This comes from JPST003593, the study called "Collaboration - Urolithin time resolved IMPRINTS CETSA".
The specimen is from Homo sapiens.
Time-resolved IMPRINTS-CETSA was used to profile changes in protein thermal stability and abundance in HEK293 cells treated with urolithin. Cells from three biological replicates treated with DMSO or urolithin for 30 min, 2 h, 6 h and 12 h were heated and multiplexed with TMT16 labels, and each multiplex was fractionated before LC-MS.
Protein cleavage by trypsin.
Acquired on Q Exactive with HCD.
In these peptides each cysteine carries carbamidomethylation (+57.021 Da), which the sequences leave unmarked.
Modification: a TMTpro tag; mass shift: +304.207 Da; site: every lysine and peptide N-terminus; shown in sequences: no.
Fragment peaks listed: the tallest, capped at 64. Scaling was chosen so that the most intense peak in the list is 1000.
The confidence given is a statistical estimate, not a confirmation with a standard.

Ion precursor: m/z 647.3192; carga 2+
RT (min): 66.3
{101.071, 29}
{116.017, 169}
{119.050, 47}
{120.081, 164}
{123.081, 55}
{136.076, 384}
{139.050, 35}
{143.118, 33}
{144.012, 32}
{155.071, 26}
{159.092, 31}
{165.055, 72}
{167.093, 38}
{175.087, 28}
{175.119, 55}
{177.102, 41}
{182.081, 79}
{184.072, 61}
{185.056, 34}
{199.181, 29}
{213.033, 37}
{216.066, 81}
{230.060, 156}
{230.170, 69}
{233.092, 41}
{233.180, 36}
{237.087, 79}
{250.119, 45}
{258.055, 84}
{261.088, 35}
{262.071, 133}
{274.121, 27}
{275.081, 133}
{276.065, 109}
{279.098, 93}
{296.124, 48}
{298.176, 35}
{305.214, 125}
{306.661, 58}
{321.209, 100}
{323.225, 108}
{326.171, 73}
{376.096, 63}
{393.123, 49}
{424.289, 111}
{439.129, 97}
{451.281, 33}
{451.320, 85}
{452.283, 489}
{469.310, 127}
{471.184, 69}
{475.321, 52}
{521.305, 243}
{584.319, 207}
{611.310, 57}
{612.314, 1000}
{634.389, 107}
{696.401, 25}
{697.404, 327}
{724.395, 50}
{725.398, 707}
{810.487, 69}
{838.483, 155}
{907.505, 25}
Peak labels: [(182.081, "y1+"), (296.124, "y2+"), (452.283, "b1+"), (612.314, "b2+"), (725.398, "b3+"), (838.483, "b4+"), (279.098, "y2-NH3+"), (439.129, "y3-NH3+"), (424.289, "a1+"), (584.319, "a2+"), (697.404, "a3+"), (810.487, "a4+"), (274.121, "internal-CL"), (275.081, "internal-CN"), (120.081, "imm(F)"), (136.076, "imm(Y)"), (305.214, "tag ion")]
Peptide: FCLICNY, 99%
Elemental formula: C52[13C]7H89N11[15N]2O15S2
Precursor error: +1.6 ppm
Intensity explained: 58%
Backbone bonds with an ion: 6 of 6
Precursor neutral mass: 1292.624 Da
Cleavage: one end was not made by the enzyme